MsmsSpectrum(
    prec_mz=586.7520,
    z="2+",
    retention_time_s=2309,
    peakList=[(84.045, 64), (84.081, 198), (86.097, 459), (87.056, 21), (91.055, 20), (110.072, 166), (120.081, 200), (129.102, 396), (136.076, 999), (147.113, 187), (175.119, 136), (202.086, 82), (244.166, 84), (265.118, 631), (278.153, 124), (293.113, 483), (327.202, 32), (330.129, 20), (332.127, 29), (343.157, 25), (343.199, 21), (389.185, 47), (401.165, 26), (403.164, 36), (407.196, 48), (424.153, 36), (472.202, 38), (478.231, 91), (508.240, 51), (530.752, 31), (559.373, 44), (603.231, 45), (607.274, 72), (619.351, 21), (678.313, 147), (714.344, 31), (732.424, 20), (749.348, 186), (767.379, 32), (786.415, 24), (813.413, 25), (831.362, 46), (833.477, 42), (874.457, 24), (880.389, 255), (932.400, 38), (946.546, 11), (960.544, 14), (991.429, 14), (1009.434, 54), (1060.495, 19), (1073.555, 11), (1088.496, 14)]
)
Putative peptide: YEMAAEAEMK
Match probability: 0.99
Alternative assignments: none close
Mods: none
Error: +0.4 ppm
Matched intensity: 69%
Backbone bonds with an ion: 9 of 9
Protein match: Replication factor C subunit 1 (Rfc1, P35601)
Position in protein: 486-495
Neutral mass: 1171.489 Da
Order taken from the database: none
Peak identities: 84.045 immonium E-H2O; 84.081 immonium K-NH3; 129.102 y1-H2O; 136.076 immonium Y; 147.113 y1; 265.118 a2; 278.153 y2; 293.113 b2; 330.129 internal EAE; 332.127 internal EMA; 389.185 y3-H2O; 401.165 internal AEAE; 403.164 internal EMAA; 407.196 y3; 424.153 b3; 478.231 y4; 607.274 y5; 678.313 y6; 749.348 y7; 880.389 y8; 991.429 y9-H2O; 1009.434 y9

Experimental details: The material is from Mus musculus. Recorded for this sample: material: nuclear extract; extract: GFP-trap immunoprecipitate. Proteolysis was carried out with trypsin. Instrument: Q Exactive HF-X, HCD.